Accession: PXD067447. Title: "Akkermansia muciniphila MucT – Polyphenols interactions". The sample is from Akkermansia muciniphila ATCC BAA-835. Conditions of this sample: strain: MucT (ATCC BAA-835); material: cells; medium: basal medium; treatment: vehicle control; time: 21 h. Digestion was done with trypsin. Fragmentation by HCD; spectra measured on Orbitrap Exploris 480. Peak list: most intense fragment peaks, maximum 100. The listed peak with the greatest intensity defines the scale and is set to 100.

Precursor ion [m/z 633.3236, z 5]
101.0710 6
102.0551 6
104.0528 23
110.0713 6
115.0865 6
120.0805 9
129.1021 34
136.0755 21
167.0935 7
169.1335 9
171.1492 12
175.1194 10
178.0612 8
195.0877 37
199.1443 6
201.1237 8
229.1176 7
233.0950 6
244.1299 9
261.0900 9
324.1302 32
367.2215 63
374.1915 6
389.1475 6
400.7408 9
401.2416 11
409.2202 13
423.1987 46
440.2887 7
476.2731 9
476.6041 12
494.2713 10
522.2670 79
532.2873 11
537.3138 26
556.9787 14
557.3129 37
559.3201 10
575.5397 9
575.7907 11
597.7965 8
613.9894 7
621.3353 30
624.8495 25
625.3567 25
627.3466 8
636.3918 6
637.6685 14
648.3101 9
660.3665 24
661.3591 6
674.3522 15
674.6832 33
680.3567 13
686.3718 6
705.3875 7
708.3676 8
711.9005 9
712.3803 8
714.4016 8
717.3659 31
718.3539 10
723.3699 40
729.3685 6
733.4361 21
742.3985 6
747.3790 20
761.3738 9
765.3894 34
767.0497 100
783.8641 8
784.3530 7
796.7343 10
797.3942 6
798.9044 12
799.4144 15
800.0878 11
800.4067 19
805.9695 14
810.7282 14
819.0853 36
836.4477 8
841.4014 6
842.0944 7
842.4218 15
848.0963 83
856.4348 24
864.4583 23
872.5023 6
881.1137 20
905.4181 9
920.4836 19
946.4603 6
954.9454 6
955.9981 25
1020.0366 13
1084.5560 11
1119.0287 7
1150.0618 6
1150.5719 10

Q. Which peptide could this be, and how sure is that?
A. GHEVVVSGVMEQAKDNYAMLRDPVKSFR (high, 99%)

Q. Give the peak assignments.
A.
767.0497	y19+++
848.0963	y22+++
522.2670	b5
367.2215	y6++
423.1987	b4
723.3699	y18+++
195.0877	b2
819.0853	y21+++
765.3894	b8
324.1302	b3
717.3659	b14-H2O++
621.3353	b6
537.3138	y4
625.3567	y10++ isotope
624.8495	y10++
955.9981	y16++
856.4348	y14++
660.3665	y11++
864.4583	b9
104.0528	imm. M
136.0755	imm. Y
733.4361	y6
881.1137	y23+++
747.3790	b8-H2O
920.4836	y15++
810.7282	b22+++
637.6685	y16+++
680.3567	y17+++
1020.0366	y17++
409.2202	y3
171.1492	internal VV-CO
1084.5560	y18++
494.2713	y8-NH3++
559.3201	internal PVKSF
1150.5719	y19++ isotope
175.1194	y1
120.0805	imm. F
244.1299	internal KD
261.0900	internal ME
708.3676	b7
201.1237	internal EV-CO
229.1176	internal EV
613.9894	y15+++
167.0935	a2
102.0551	imm. E
389.1475	internal MEQ
199.1443	internal VV
233.0950	internal ME-CO
1150.0618	y19++
374.1915	b8-H2O++
110.0713	imm. H
101.0710	imm. Q

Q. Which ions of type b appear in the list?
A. b2, b3, b4, b5, b6, b7, b8, b9 and b22.

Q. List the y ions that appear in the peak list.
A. y1, y3, y4, y6, y10, y11, y14, y15, y16, y17, y18, y19, y21, y22 and y23.